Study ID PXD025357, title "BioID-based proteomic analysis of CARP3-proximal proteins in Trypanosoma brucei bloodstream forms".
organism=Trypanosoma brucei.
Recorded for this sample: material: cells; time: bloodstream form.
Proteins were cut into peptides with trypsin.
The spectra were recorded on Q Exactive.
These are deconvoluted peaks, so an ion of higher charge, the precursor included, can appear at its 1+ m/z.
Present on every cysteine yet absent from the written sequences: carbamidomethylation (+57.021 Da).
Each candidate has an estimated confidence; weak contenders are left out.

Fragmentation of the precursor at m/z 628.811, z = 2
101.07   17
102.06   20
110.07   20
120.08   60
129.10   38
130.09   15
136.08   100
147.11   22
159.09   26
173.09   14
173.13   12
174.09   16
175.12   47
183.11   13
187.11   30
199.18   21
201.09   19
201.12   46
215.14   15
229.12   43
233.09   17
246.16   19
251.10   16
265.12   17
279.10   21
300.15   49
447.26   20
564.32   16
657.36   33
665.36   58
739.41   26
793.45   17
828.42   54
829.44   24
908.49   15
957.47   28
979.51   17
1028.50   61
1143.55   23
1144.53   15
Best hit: LDAEYTEIFR (confidence 99%)
Elemental formula: C57H85N13O19; Calculated mass: 1255.6085 Da; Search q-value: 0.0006; Taxon: Trypanosoma brucei; Order not shown by the fragments: E7-F9
Peak identities: imm. E 102.06 | imm. F 120.08 | imm. Y 136.08 | int(AE-CO) 173.09 | y1 175.12 | int(AE) 201.09 | a2 201.12 | b2 229.12 | int(YT) 265.12 | b3 300.15 | y4 564.32 | y5 665.36 | y6 828.42 | y7 957.47 | y8 1028.50 | y9 1143.55